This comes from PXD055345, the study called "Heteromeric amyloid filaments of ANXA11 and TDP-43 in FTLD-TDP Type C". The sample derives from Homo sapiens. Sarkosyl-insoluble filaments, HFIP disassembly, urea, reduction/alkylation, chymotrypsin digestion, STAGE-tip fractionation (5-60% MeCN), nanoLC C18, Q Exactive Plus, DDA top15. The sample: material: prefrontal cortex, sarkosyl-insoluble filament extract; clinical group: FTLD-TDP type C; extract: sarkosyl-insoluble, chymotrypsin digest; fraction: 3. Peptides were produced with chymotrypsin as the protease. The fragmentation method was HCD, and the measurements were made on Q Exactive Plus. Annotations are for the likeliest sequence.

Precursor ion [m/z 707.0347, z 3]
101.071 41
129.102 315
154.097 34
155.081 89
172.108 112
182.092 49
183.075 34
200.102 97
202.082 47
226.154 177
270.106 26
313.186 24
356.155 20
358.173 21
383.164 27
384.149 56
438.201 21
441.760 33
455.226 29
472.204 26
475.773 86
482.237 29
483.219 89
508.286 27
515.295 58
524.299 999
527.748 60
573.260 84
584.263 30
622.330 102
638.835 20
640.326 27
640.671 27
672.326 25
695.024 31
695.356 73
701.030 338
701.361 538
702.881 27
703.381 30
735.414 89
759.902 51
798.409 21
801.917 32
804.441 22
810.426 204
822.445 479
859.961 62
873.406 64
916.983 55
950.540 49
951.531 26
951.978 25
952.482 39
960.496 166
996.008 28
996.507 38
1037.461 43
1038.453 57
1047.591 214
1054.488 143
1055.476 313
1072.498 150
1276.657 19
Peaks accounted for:
mz,ion
508.286,y4
622.330,y5
735.414,y6
822.445,y7
950.540,y8
475.773,y8(2+)
1047.591,y9
524.299,y9(2+)
1276.657,y11
638.835,y11(2+)
702.881,y12(2+)
759.902,y13(2+)
810.426,y14(2+)
859.961,y15(2+)
916.983,y16(2+)
960.496,y17(2+)
640.671,y17(3+)
996.008,y18(2+)
200.102,b2
1072.498,b10
804.441,y7-18
515.295,y9-18(2+)
801.917,y14-17(2+)
951.978,y17-17(2+)
182.092,b2-18
183.075,b2-17
270.106,b3-17
383.164,b4-18
384.149,b4-17
482.237,b5-18
483.219,b5-17
584.263,b6-17
1054.488,b10-18
1055.476,b10-17
527.748,b10-18(2+)
640.326,b12-18(2+)
101.071,a1
172.108,a2
701.030,parent-18(3+)
701.361,parent-17(3+)
202.082,int(SN)
226.154,int(PK)
313.186,int(PKS)
358.173,int(KND)
455.226,int(KNDP)
703.381,y12(2+) 13C
952.482,y17-17(2+) 13C
996.507,y18(2+) 13C
Assignment: QASNVTNKNDPKSINSRVF
Match confidence: 99%
Formula: C89H147N29O31 | Calculated mass: 2118.0818 Da | Bonds covered: 14 of 18 | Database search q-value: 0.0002 | Source protein: RNA-binding protein Raly (RALY, Q9UKM9) | Position in protein: 6-24 | Taxon: Homo sapiens | Precursor neutral mass: 2118.082 Da